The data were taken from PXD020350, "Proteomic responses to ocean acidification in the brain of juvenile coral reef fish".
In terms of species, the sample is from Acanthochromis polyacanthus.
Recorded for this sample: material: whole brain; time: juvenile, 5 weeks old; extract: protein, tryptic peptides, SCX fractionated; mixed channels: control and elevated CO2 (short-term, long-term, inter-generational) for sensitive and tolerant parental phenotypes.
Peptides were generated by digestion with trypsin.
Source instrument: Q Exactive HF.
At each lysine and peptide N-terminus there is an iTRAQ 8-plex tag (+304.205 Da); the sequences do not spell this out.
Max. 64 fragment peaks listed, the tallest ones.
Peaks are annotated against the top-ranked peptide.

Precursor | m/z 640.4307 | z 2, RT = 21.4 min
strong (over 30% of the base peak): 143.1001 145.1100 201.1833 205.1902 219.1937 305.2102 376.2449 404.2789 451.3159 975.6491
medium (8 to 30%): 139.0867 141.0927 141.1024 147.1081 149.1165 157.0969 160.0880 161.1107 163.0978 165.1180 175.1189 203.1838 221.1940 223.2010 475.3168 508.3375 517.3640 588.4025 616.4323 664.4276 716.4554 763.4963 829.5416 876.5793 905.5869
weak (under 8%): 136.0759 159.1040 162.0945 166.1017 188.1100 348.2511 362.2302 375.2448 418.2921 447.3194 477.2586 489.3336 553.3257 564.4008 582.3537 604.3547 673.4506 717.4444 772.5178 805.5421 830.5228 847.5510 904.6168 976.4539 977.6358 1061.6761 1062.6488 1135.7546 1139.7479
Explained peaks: 451.3159 = y1 | 508.3375 = y2 | 664.4276 = y4 | 763.4963 = y5 | 876.5793 = y6 | 404.2789 = b1 | 517.3640 = b2 | 616.4323 = b3 | 673.4506 = b4 | 772.5178 = b5 | 829.5416 = b6 | 305.2102 = whole tag
Top hit: VLVGVGK 99%
Modifications: only the fixed ones; Molecular formula: C45[13C]14H106N14[15N]2O14; Theoretical neutral mass: 1278.8485 Da; Matched intensity: 25%; Bonds covered: 6 of 6; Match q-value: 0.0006; Protein: Splicing factor 3b, subunit 3 (A0A3Q1H4T9); Protein positions: 959-965; Observed mass: 1278.847 Da; Residues the ladder does not order: none